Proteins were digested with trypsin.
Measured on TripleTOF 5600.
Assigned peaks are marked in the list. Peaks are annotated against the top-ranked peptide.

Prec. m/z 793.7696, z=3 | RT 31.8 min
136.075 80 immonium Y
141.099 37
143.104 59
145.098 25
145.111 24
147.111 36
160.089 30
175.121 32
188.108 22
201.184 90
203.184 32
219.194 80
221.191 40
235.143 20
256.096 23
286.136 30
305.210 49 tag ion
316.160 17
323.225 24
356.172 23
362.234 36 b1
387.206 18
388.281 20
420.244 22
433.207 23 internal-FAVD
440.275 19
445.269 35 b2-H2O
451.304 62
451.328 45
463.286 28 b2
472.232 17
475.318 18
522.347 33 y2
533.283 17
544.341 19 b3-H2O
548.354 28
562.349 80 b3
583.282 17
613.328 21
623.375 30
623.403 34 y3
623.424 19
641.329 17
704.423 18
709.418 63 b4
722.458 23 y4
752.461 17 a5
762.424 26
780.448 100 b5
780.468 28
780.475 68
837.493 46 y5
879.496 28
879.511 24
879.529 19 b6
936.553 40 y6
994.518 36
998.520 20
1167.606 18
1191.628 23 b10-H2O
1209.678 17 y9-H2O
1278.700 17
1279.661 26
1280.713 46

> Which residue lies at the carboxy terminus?
K, lysine.

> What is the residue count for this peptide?
18 amino acid residues.

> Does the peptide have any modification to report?
Yes; an iTRAQ 8-plex tag on the N-terminus and an iTRAQ 8-plex tag on K18.

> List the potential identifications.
{"[iTRAQ8plex]-GTVFAVDASGAYVDVTAK[iTRAQ8plex]": 0.99}

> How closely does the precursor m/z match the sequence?
The deviation from the calculated m/z of 793.7720 is -3.1 ppm.